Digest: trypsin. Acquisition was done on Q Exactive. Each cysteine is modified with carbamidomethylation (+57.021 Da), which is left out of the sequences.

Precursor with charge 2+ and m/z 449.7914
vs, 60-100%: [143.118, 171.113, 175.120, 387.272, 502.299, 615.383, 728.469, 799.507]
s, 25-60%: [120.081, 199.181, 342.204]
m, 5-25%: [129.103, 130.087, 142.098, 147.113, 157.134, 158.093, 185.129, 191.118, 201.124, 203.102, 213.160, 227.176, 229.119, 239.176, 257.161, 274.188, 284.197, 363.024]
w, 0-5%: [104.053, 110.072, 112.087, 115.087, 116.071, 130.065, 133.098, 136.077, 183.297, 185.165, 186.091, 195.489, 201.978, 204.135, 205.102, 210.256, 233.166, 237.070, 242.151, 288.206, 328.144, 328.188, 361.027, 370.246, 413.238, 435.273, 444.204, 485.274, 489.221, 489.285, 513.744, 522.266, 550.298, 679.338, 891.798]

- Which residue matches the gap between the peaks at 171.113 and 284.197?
  The observed gap, 113.084, agrees with the residue mass of leucine or isoleucine (L/I), 113.084.

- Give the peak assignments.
  y1 175.120
y2 274.188
y3 387.272
y4 502.299
y5 615.383
y6 728.469
y7 799.507
b2 171.113
b3 284.197
y1-NH3 158.093
y2-NH3 257.161
y3-NH3 370.246
y4-NH3 485.274
a2 143.118
internal AL-CO 157.134
internal AL 185.129
internal IV-CO 185.165
internal LI-CO 199.181
internal ID-CO 201.124
internal IV 213.160
internal LI 227.176
internal ID 229.119
internal DIV 328.188
internal LID 342.204
internal ALID 413.238
Imm-R-NH3 112.087

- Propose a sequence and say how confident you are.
  1) VALIDIVR | 99%

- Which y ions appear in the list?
  y1, y2, y3, y4, y5, y6 and y7.

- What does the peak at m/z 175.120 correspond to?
  The annotation at m/z 175.120 is y1, which stands for the last residue (R), charge 1+.

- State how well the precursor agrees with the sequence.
  The calculated m/z is 449.7897, so the error is +3.9 ppm.

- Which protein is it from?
  FprA family A-type flavoprotein (FUT82_10555, A0AAE6IUG6, Treponema phagedenis), residues 46 to 53 (not unique: other genes encoding it, 1).